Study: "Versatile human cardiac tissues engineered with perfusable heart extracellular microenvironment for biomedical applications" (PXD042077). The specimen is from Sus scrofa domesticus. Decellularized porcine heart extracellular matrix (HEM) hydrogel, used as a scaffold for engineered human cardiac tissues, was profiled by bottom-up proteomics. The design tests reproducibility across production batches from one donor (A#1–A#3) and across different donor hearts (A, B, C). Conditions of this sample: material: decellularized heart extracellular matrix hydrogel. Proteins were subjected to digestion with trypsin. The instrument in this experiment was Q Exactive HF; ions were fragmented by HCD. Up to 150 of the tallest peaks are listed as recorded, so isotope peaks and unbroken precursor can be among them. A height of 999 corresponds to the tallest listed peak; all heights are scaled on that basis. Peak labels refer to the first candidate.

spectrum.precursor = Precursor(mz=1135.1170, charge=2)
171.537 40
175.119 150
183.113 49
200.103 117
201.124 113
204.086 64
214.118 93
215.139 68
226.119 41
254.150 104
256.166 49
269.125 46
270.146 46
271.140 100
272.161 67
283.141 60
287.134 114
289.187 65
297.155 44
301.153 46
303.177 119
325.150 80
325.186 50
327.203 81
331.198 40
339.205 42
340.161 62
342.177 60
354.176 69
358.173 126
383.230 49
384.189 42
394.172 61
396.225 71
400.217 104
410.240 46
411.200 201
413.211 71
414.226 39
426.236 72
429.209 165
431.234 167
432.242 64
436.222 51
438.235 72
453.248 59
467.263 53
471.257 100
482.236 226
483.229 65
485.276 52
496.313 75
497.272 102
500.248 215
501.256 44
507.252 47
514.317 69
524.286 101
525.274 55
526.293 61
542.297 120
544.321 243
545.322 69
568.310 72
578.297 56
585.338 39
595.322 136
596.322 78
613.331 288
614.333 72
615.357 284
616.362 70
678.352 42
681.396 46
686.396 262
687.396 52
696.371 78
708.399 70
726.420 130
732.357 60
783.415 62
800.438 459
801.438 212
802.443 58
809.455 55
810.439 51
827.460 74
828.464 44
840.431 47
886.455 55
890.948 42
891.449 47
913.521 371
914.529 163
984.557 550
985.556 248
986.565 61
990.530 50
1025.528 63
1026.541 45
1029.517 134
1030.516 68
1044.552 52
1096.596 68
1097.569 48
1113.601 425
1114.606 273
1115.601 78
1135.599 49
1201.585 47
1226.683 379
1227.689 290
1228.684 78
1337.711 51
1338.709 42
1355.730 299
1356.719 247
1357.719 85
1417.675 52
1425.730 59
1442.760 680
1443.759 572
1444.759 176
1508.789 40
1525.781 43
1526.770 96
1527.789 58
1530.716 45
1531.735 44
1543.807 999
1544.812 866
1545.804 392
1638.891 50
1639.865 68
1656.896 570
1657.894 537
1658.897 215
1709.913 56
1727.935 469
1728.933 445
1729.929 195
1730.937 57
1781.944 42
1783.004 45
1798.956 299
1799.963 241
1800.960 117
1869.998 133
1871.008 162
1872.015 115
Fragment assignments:
m/z 175.12: y1
m/z 303.18: y2
m/z 431.23: y3
m/z 544.32: y4
m/z 615.36: y5
m/z 686.40: y6
m/z 800.44: y7
m/z 913.52: y8
m/z 984.56: y9
m/z 1113.60: y10
m/z 1226.68: y11
m/z 1355.73: y12
m/z 1442.76: y13
m/z 1543.81: y14
m/z 1656.90: y15
m/z 1727.94: y16
m/z 1798.96: y17
m/z 1870.00: y18
m/z 201.12: b2
m/z 272.16: b3
m/z 400.22: b4
m/z 471.26: b5
m/z 542.30: b6
m/z 613.33: b7
m/z 726.42: b8
m/z 827.46: b9
m/z 783.42: y7-NH3
m/z 1337.71: y12-H2O
m/z 1425.73: y13-NH3
m/z 1525.78: y14-H2O
m/z 1526.77: y14-NH3
m/z 1638.89: y15-H2O
m/z 1639.87: y15-NH3
m/z 1709.91: y16-H2O
m/z 1781.94: y17-NH3
m/z 990.53: y19-H2O++
m/z 183.11: b2-H2O
m/z 254.15: b3-H2O
m/z 453.25: b5-H2O
m/z 524.29: b6-H2O
m/z 525.27: b6-NH3
m/z 595.32: b7-H2O
m/z 708.40: b8-H2O
m/z 809.46: b9-H2O
m/z 810.44: b9-NH3
m/z 1025.53: b11-H2O
m/z 585.34: a7
m/z 200.10: int. AQ
m/z 214.12: int. AAA
m/z 215.14: int. LT
m/z 256.17: int. AAL
m/z 269.13: int. SAQ-H2O
m/z 271.14: int. AQA
m/z 287.13: int. SAQ
m/z 327.20: int. AAAL
m/z 342.18: int. AQAA
m/z 358.17: int. SAQA
m/z 432.24: y3 13C
m/z 545.32: y4 13C
m/z 596.32: b7-H2O 13C
m/z 614.33: b7 13C
m/z 616.36: y5 13C
m/z 687.40: y6 13C
m/z 801.44: y7 13C
m/z 802.44: y7 13C2
m/z 828.46: b9 13C
m/z 914.53: y8 13C
m/z 985.56: y9 13C
m/z 986.57: y9 13C2
m/z 1114.61: y10 13C
m/z 1115.60: y10 13C2
m/z 1227.69: y11 13C
m/z 1228.68: y11 13C2
m/z 1338.71: y12-H2O 13C
m/z 1443.76: y13 13C
m/z 1444.76: y13 13C2
m/z 1544.81: y14 13C
m/z 1545.80: y14 13C2
m/z 1657.89: y15 13C
m/z 1658.90: y15 13C2
m/z 1728.93: y16 13C
m/z 1729.93: y16 13C2
m/z 1730.94: y16 13C3
m/z 1799.96: y17 13C
m/z 1800.96: y17 13C2
m/z 1871.01: y18 13C
m/z 1872.02: y18 13C2
Shortlist:
1) LSAQAAALTSELEALNAALQQR | 0.99
Calculated mass: 2268.2074 Da; Intensity explained: 79%; Bonds covered: 20 of 21; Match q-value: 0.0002; Measured neutral mass: 2268.219 Da; Order not shown by the fragments: L1-S2